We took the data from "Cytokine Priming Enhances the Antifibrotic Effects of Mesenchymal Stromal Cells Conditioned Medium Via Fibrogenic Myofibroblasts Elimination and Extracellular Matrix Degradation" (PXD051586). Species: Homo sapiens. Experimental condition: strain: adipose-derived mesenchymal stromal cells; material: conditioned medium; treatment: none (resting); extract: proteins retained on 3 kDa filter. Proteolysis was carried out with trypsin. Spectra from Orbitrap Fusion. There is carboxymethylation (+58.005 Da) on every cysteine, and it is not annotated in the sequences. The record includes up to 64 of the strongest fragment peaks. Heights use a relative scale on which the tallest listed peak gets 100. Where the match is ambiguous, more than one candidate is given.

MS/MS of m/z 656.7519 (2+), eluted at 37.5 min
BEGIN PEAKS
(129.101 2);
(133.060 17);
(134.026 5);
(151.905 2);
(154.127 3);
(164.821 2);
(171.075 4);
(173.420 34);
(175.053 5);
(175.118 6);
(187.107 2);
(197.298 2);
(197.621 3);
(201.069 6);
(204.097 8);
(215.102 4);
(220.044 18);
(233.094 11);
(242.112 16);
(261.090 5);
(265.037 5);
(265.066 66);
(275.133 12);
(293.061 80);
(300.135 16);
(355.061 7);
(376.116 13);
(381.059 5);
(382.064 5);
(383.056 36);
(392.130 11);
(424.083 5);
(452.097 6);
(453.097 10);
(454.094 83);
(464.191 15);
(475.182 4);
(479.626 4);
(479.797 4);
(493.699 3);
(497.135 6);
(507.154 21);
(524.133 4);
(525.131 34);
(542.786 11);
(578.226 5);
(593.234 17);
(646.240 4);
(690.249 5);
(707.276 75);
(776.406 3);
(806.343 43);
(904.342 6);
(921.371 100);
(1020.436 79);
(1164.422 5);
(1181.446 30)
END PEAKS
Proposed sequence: MCVDVNECQR
How sure: very strong, 99%
Modified residues: only the fixed ones
Explained intensity: 60%
Protein match: Fibulin-1 (FBLN1, P23142)
Residues: 396-405
Organism: Homo sapiens
Residues the ladder does not order: C8-Q9
Matched peaks: 921.371 y7, 293.061 b2, 1020.436 y8, 707.276 y5, 265.066 a2, 806.343 y6, 1181.446 y9, 507.154 b4, 593.234 y4, 464.191 y3, 376.116 internal CVD, 392.130 b3, 233.094 internal CV-CO, 904.342 y7-NH3, 175.118 y1, 261.090 internal CV, 690.249 y5-NH3, 1164.422 y9-NH3, 475.182 internal CVDV, 215.102 internal VD, 187.107 internal VD-CO